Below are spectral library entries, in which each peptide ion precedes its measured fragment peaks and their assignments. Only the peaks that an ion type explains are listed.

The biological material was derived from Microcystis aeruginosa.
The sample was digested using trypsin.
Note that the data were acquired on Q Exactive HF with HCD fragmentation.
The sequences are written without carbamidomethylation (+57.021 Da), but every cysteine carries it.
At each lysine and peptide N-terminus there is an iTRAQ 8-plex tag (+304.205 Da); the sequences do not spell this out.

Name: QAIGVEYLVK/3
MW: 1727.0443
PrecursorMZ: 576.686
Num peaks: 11
102.055 186 imm(E)
136.076 852 imm(Y)
305.209 344 tag ion
433.267 281 b1
451.315 999 y1
504.304 303 b2
550.382 321 y2
617.389 224 b3
674.411 357 b4
773.478 159 b5
902.519 322 b6
Confidence: 0.99

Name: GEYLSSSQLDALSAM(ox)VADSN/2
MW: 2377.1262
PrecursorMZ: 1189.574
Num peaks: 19
133.061 291 y1
203.067 245 y2-NH3
220.093 334 y2
305.209 322 tag ion
306.112 569 int(SAM(ox))
318.148 552 int(AM(ox)V)
362.231 260 b1
405.181 305 int(SAM(ox)V)
433.175 217 int(M(ox)VAD)
491.274 839 b2
626.341 252 a3
654.337 816 b3
767.420 999 b4
836.441 280 b5-H2O
854.453 497 b5
941.486 283 b6
1156.577 426 b8
1384.688 395 b10
1455.728 223 b11
Confidence: 0.99

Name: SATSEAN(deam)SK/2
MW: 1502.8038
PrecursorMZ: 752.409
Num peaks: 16
305.210 194 tag ion
392.242 431 b1
445.268 116 b2-H2O
451.316 239 y1
463.279 207 b2
538.348 999 y2
546.316 97 b3-H2O
564.327 167 b3
633.343 88 b4-H2O
651.355 86 b4
653.374 247 y3
724.413 106 y4
743.404 84 precursor-H2O++
780.399 242 b5
851.438 206 b6
966.465 373 b7
Confidence: 0.99